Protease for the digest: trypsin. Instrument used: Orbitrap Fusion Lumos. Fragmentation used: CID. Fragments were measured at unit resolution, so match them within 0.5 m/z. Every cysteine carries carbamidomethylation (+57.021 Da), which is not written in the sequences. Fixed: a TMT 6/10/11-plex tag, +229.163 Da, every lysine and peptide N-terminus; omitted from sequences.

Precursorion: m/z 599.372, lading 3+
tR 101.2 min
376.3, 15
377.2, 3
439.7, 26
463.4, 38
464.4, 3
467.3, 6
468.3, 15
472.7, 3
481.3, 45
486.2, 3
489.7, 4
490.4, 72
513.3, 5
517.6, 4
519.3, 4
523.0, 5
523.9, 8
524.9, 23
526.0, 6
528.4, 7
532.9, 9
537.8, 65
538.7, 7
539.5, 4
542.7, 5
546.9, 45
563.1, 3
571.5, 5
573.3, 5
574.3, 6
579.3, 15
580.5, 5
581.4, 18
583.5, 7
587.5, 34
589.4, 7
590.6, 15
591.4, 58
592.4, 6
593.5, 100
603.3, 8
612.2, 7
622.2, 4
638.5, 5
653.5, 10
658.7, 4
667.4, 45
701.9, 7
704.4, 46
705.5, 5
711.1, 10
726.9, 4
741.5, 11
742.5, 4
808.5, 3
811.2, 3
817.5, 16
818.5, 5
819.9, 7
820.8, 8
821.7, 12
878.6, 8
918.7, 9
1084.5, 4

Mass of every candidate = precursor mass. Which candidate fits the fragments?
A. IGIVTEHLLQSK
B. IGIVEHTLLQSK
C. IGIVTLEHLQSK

Option: B; peptide: IGIVEHTLLQSK.

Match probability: 99%
Identified fragments:
376.3	y1
463.4	y2
591.4	y3
704.4	y4
817.5	y5
918.7	y6
528.4	y7^2
741.5	b5
878.6	b6
439.7	b6^2
490.4	b7^2
546.9	b8^2
603.3	b9^2
667.4	b10^2
711.1	b11^2
481.3	b7-18^2
537.8	b8-18^2
377.2	y1 iso1
464.4	y2 iso1
592.4	y3 iso1
705.5	y4 iso1
742.5	b5 iso1
818.5	y5 iso1